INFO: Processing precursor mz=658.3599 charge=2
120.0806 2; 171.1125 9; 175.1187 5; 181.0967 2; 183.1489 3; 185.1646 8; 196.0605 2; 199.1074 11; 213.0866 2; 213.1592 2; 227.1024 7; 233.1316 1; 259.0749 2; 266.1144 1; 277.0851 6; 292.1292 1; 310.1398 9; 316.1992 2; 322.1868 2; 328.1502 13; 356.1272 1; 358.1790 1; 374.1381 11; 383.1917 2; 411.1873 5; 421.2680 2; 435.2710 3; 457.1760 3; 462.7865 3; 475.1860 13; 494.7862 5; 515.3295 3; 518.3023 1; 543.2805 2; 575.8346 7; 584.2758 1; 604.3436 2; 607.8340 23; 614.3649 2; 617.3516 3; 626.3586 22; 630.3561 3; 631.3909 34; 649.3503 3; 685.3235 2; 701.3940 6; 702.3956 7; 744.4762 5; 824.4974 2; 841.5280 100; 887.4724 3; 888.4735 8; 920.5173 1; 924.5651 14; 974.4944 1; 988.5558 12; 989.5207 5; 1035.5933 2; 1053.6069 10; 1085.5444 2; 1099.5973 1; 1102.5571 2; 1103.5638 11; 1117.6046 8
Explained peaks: 841.5280 (y7) | 631.3909 (y5) | 607.8340 (y10^2) | 626.3586 (prec-CH4SO^2) | 924.5651 (y8-CH4SO) | 328.1502 (b3) | 475.1860 (b4) | 988.5558 (y8) | 374.1381 (int PEM(ox)) | 199.1074 (b2) | 1053.6069 (y9-CH4SO) | 171.1125 (a2) | 310.1398 (b3-H2O) | 1117.6046 (y9) | 575.8346 (y10-CH4SO^2) | 227.1024 (int PE) | 277.0851 (int EM(ox)) | 494.7862 (y8^2) | 744.4762 (y6) | 175.1187 (y1) | 411.1873 (b4-CH4SO) | 649.3503 (prec-H2O^2) | 457.1760 (b4-H2O) | 462.7865 (y8-CH4SO^2) | 435.2710 (y3) | 259.0749 (int EM(ox)-H2O) | 685.3235 (b6) | 421.2680 (y7^2) | 316.1992 (y5^2) | 614.3649 (y5-NH3) | 322.1868 (y2) | 120.0806 (imm. F) | 181.0967 (b2-H2O) | 824.4974 (y7-NH3) | 358.1790 (int M(ox)PL) | 584.2758 (int PEM(ox)PL) | 1099.5973 (y9-H2O) | 356.1272 (int PEM(ox)-H2O)
Call: TPEM(ox)PLPVLFR, 99%
Error: +3.5 ppm
Matched intensity: 81%
Species: Pisum sativum
Observed mass: 1314.705 Da
Probably mixed in: VINTWADIINR/2 at m/z 657.86, with 213.1592 (b2) | 515.3295 (y4) | 630.3561 (y5) | 701.3940 (y6) | 887.4724 (y7) | 1102.5571 (y9)

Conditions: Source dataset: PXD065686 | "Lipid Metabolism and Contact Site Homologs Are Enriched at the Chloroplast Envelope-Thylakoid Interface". The biological material was derived from Lathyrus oleraceus. Conditions of this sample: material: chloroplast membrane fraction; extract: sucrose gradient membrane fraction, in-gel tryptic digest. The peptides come from proteins digested with trypsin. Instrument = Orbitrap Eclipse.